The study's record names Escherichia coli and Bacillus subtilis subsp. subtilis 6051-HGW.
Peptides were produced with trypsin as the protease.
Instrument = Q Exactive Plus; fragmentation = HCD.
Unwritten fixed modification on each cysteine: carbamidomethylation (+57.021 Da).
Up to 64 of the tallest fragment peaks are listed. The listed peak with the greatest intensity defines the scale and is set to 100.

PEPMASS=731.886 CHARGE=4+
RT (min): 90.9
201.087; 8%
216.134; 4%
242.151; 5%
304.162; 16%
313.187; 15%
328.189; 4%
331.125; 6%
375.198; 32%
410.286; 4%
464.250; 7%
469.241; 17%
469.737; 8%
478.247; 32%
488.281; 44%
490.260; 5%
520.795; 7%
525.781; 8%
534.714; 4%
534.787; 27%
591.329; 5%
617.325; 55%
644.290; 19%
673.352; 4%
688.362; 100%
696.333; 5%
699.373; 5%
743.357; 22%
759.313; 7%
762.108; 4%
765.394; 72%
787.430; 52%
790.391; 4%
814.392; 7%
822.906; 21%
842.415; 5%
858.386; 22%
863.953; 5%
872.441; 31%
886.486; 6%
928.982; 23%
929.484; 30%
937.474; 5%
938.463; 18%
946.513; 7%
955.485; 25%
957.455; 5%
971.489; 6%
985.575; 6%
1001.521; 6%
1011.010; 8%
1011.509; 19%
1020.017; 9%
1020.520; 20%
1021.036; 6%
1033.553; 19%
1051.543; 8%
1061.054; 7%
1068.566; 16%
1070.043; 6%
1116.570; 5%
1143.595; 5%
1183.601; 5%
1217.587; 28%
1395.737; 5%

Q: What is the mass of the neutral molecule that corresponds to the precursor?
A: First m/z − 1.00728, then × 4: 2923.515 Da.

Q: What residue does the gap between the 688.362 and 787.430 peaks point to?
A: A difference of 99.068 is observed; it matches valine (V), residue mass 99.068.

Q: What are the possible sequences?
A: QQKAEELGAIIVDPSKTDDVVAEIAER
Confidence: confident, 99%

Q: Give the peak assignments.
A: 304.16: y(2)+; 375.20: y(3)+; 488.28: y(4)+; 617.33: y(5)+; 688.36: y(6)+; 787.43: y(7)+; 1001.52: y(9)+; 673.35: y(12)++; 765.39: y(14)++; 822.91: y(15)++; 872.44: y(16)++; 928.98: y(17)++; 1021.04: y(19)++; 955.49: b(9)+; 478.25: b(9)++; 1068.57: b(10)+; 534.79: b(10)++; 591.33: b(11)++; 1395.74: b(13)+; 1020.02: b(19)++; 814.39: y(15)-NH3++; 696.33: b(6)-H2O+; 937.47: b(9)-H2O+; 938.46: b(9)-NH3+; 469.24: b(9)-H2O++; 469.74: b(9)-NH3++; 1051.54: b(10)-NH3+; 525.78: b(10)-H2O++; 1011.01: b(19)-H2O++; 1011.51: b(19)-NH3++; 201.09: int AE; 216.13: int SK; 242.15: int LGA; 313.19: int PSK; 328.19: int IVD; 644.29: int PSKTDD; 929.48: y(17)++ isotope; 1020.52: b(19)++ isotope

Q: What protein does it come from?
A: (R,R)-butanediol dehydrogenase (bdhA, O34788, Bacillus subtilis), residues 206 to 232.

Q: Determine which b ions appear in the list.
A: b9, b10, b11, b13 and b19.

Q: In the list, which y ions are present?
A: y2, y3, y4, y5, y6, y7, y9, y12, y14, y15, y16, y17 and y19.